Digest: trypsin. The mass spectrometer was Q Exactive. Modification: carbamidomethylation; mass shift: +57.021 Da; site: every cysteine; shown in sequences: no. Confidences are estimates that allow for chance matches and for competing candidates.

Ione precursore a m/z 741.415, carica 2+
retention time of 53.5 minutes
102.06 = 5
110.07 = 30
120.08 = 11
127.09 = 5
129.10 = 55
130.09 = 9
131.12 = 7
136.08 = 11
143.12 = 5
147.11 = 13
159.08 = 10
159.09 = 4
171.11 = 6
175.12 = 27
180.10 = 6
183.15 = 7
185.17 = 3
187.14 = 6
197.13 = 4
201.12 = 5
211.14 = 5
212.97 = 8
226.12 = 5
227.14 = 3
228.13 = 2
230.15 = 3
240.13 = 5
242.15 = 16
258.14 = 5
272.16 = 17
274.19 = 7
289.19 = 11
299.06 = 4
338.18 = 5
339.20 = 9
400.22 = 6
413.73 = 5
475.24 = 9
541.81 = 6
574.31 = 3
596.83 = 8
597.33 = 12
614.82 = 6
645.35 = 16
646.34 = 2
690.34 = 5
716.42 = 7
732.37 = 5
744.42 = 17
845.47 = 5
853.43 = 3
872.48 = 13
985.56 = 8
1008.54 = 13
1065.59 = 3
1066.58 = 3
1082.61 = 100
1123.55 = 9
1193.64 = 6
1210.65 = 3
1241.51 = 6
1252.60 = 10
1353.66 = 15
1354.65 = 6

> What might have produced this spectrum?
TGLQPLQVAVHYR
Confidence: 99%
Other contenders: n/a

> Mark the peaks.
175.12: y1 +R, 338.18: y2 +Y, 475.24: y3 +H, 574.31: y4 +V, 645.35: y5 +A, 744.42: y6 +V, 872.48: y7 +Q, 985.56: y8 +L, 1082.61: y9 +P, 541.81: y9++, 1210.65: y10 +Q, 159.08: b2 +TG, 272.16: b3 +L, 400.22: b4 +Q, 1065.59: y9-NH3, 1193.64: y10-NH3, 597.33: y10-NH3++, 143.12: int GL-CO, 171.11: int GL, 183.15: int PL-CO, 211.14: int PL, 226.12: int QP, 228.13: int QV, 242.15: int LQ, 339.20: int LQP, 110.07: Imm-H, 136.08: Imm-Y